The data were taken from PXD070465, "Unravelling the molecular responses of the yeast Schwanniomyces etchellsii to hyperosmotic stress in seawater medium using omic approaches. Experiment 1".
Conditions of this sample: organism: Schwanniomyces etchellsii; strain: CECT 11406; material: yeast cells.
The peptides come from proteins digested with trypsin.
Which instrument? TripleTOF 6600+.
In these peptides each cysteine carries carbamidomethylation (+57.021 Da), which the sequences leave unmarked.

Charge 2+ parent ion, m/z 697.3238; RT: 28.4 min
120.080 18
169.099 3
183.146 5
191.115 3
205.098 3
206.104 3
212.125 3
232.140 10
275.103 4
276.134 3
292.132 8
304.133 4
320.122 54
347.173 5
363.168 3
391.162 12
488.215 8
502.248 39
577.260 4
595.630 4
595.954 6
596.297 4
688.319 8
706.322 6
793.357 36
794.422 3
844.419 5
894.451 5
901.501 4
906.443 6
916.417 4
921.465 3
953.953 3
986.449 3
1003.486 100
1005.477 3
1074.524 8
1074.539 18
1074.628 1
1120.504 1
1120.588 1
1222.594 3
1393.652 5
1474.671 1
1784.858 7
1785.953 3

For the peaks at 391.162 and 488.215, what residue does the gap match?
The interval measures 97.053 and matches proline (P), residue mass 97.053.

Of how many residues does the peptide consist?
A total of 13 residues.

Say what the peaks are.
y_2 = 232.140; y_3 = 347.173; y_6 = 706.322; y_7 = 793.357; y_8 = 906.443; y_9 = 1003.486; y_9^2 = 502.248; y_10 = 1074.524; b_3 = 320.122; b_4 = 391.162; b_5 = 488.215; b_7 = 688.319; y_9-NH3 = 986.449; a_3 = 292.132; a_4 = 363.168; p = 1393.652; internal GF = 205.098; internal GFA = 276.134; immonium F = 120.080

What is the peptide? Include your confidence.
- DGFAPISEVMDGR: 0.99

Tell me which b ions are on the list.
b3, b4, b5 and b7.

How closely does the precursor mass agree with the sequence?
The calculated value is m/z 697.3245, and the resulting error is -0.9 ppm.

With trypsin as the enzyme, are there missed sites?
Missed sites: 0.